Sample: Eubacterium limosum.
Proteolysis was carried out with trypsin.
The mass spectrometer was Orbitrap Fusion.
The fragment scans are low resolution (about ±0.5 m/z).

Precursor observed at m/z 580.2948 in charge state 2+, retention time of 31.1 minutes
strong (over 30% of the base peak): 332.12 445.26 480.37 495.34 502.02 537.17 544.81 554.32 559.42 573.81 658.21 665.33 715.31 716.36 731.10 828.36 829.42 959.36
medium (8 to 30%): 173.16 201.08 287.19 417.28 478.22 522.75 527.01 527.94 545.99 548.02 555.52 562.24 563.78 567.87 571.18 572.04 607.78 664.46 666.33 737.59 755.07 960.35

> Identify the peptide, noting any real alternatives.
SLMLGYSFNK - near certain

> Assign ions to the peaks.
715.31 = y6 | 480.37 = y8²⁺ | 665.33 = b6 | 828.36 = y7 | 959.36 = y8 | 716.36 = y6 13C | 537.17 = y9²⁺ | 445.26 = b4 | 332.12 = b3 | 829.42 = y7 13C | 658.21 = y5 | 495.34 = y4 | 960.35 = y8 13C | 478.22 = y4-NH3 | 666.33 = b6 13C | 201.08 = b2 | 571.18 = precursor-H2O²⁺ | 417.28 = a4 | 173.16 = a2

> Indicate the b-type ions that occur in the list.
b2, b3, b4 and b6.

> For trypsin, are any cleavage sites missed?
There are none.